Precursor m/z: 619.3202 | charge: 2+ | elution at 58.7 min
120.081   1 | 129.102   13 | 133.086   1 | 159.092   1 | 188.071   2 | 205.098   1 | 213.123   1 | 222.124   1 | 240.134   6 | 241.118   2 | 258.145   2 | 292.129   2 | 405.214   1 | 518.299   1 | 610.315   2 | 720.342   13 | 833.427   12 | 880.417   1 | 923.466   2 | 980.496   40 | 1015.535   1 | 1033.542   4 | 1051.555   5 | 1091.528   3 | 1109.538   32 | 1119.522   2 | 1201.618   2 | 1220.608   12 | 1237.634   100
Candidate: KEFLGRTGGSW
Certainty: 99%
Chemical formula: C56H84N16O16
Theoretical neutral mass: 1236.6251 Da
Matched intensity: 84%
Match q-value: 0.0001
Source protein: Sodium/potassium-transporting ATPase subunit beta-1 (ATP1B1, P05026)
Identified fragments:
- Imm-F, 120.081
- Imm-W, 159.092
- y1, 205.098
- b2-18, 240.134
- b2-17, 241.118
- b2, 258.145
- y2, 292.129
- b3, 405.214
- b4, 518.299
- precursor-18^2+, 610.315
- y7, 720.342
- y8, 833.427
- y9, 980.496
- b10-18, 1015.535
- b10, 1033.542
- y10-18, 1091.528
- y10, 1109.538
- precursor, 1237.634

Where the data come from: Source species: Homo sapiens. Sample details: material: primary tumor tissue (sigmoid colon); clinical group: colon adenocarcinoma; extract: HLA class I peptides (W6/32 immunoprecipitation). The analysis was done without digesting the sample with a protease. The instrument used was Orbitrap Ascend.